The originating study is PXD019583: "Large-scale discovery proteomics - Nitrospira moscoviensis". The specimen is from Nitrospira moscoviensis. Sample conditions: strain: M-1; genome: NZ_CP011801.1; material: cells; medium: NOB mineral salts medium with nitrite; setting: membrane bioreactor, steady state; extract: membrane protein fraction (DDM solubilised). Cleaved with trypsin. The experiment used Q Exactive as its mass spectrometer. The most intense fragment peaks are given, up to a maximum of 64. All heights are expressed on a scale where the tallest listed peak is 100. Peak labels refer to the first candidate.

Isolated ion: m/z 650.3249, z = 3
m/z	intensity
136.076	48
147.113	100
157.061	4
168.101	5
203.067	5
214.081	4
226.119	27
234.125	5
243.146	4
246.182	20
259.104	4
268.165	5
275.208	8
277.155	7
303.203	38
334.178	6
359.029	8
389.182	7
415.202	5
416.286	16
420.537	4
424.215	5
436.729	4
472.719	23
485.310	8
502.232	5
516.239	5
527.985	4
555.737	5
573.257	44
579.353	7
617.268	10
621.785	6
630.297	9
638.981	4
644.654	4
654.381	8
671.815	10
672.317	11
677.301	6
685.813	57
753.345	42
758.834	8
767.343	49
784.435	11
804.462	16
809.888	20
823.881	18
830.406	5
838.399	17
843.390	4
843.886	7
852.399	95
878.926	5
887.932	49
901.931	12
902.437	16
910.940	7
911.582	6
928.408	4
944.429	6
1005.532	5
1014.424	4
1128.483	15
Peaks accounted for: 147.113 y1; 246.182 y2; 303.203 y3; 416.286 y4; 579.353 y5; 804.462 y7; 1005.532 y9; 259.104 b4; 502.232 b6; 415.202 b9++; 944.429 b10; 472.719 b10++; 516.239 b11++; 573.257 b12++; 621.785 b13++; 685.813 b14++; 767.343 b15++; 823.881 b16++; 852.399 b17++; 901.931 b18++; 1128.483 b12-NH3; 677.301 b14-NH3++; 758.834 b15-NH3++; 843.390 b17-H2O++; 843.886 b17-NH3++; 644.654 precursor-NH3+++; 203.067 int DS; 226.119 int PQ; 277.155 int YL; 334.178 int YLG; 389.182 int PQY; 136.076 imm Y; 902.437 b18++ isotope
Sequence: GGGSSRNGRDSNPQYLGVK
Confidence: near certain, 99%
Formula: C79H129N29O29
Theoretical neutral mass: 1947.9511 Da
Precursor error: +0.9 ppm
Backbone bonds with an ion: 12 of 18
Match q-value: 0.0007
Protein match: Large ribosomal subunit protein bL27 (rpmA, A0A0K2G8Y6)
Position in protein: 6-24
Observed mass: 1947.953 Da
Order taken from the database: G1-S4, S5-R6, N7-R9